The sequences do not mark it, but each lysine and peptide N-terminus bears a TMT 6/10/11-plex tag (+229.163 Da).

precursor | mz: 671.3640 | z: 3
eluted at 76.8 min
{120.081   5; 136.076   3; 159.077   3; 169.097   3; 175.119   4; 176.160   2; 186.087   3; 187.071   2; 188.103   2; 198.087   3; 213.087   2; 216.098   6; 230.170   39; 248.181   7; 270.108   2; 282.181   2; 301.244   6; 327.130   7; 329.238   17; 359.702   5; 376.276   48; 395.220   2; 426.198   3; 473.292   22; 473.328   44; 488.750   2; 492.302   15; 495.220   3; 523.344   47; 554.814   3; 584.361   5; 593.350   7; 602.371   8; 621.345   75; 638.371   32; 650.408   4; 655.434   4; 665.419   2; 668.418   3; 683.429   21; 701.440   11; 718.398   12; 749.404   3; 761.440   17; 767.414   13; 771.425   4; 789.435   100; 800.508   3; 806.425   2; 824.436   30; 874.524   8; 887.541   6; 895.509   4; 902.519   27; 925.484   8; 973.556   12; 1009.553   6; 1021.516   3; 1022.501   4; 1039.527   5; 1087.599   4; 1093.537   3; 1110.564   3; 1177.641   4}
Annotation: 376.28 (y1 +K), 523.34 (y2 +F), 638.37 (y3 +D), 767.41 (y4 +E), 824.44 (y5 +G), 925.48 (y6 +T), 1039.53 (y7 +N), 1110.56 (y8 +A), 329.24 (b1 +V), 492.30 (b2 +Y), 621.35 (b3 +E), 718.40 (b4 +P), 789.44 (b5 +A), 902.52 (b6 +L), 973.56 (b7 +A), 1087.60 (b8 +N), 749.40 (y4-H2O), 806.43 (y5-H2O), 1021.52 (y7-H2O), 1022.50 (y7-NH3), 1093.54 (y8-NH3), 771.43 (b5-H2O), 301.24 (a1), 593.35 (a3), 761.44 (a5), 874.52 (a6), 159.08 (internal TG), 169.10 (internal PA), 186.09 (internal AN), 187.07 (internal GE), 188.10 (internal NT-CO), 198.09 (internal NT-H2O), 216.10 (internal NT), 282.18 (internal PAL), 120.08 (imm(F)), 136.08 (imm(Y)), 230.17 (cleaved tag)
Best hit: VYEPALANTGEDFK - firm
Modifications: only the fixed ones; Backbone bonds with an ion: 13 of 13; Source protein: GH11867p (Rpb7, Q95U32); Protein's organism: Drosophila melanogaster; Measured neutral mass: 2011.070 Da

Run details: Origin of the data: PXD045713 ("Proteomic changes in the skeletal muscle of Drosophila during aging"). organism=Drosophila melanogaster. The sample: run type: fraction series; strain: w1118; material: thorax (skeletal muscle), male; mixed conditions: age 1 week and 8 weeks; fraction: 13. The protease here was trypsin. Acquired on Orbitrap Fusion with HCD.